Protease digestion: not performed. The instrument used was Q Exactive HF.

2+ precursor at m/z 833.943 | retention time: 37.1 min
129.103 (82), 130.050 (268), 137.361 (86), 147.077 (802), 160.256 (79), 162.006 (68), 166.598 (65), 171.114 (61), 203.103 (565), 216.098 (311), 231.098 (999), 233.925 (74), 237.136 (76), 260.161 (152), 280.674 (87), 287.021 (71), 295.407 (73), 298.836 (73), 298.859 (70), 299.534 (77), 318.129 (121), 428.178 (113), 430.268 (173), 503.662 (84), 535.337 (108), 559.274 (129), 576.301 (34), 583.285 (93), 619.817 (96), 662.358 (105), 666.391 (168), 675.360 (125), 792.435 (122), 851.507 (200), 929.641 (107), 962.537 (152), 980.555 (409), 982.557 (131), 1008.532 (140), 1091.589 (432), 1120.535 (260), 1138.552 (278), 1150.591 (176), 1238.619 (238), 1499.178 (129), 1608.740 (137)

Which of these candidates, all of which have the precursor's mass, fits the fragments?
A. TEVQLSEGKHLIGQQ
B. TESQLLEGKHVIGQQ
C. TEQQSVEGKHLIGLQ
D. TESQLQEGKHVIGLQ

Choose D, TESQLQEGKHVIGLQ. A count of matched b and y ions gives 2 for A, 4 for B, 4 for C and 10 for D.

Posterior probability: 99%
Fragment matches: 130.050 [y1-NH3+] | 147.077 [y1+] | 171.114 [int IG] | 203.103 [a2+] | 216.098 [int SQ] | 231.098 [b2+] | 237.136 [int HV] | 260.161 [y2+] | 318.129 [b3+] | 428.178 [b4-H2O+] | 430.268 [y4+] | 559.274 [b5+] | 666.391 [y6+] | 851.507 [y8+] | 962.537 [y9-H2O+] | 980.555 [y9+] | 1091.589 [y10-NH3+] | 1120.535 [b10-H2O+] | 1138.552 [b10+]